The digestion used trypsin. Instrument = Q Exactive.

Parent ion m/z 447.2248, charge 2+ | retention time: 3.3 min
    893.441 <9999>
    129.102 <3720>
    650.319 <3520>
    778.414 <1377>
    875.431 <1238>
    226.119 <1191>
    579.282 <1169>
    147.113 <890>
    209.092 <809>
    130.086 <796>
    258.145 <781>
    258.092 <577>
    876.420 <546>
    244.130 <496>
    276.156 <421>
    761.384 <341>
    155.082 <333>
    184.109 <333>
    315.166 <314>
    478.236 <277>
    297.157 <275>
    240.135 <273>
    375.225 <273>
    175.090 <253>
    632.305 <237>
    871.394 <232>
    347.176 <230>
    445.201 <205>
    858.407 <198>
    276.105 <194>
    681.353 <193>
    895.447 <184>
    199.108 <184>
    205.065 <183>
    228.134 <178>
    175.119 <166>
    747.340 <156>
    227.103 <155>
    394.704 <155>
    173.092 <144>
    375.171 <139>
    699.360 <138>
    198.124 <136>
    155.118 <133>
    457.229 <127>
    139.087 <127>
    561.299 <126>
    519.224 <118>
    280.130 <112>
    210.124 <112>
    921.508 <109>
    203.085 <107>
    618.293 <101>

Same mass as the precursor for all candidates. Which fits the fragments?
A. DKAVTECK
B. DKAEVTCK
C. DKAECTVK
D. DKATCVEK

D - DKATCVEK.

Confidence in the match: 99%
Peak labels: 147.11 [y(1)], 276.16 [y(2)], 375.23 [y(3)], 478.24 [y(4)], 579.28 [y(5)], 650.32 [y(6)], 778.41 [y(7)], 244.13 [b(2)], 315.17 [b(3)], 519.22 [b(5)], 618.29 [b(6)], 747.34 [b(7)], 129.10 [y(1)-H2O], 130.09 [y(1)-NH3], 258.15 [y(2)-H2O], 632.31 [y(6)-H2O], 761.38 [y(7)-NH3], 226.12 [b(2)-H2O], 227.10 [b(2)-NH3], 297.16 [b(3)-H2O], 893.44 [p], 375.17 [int ATCV]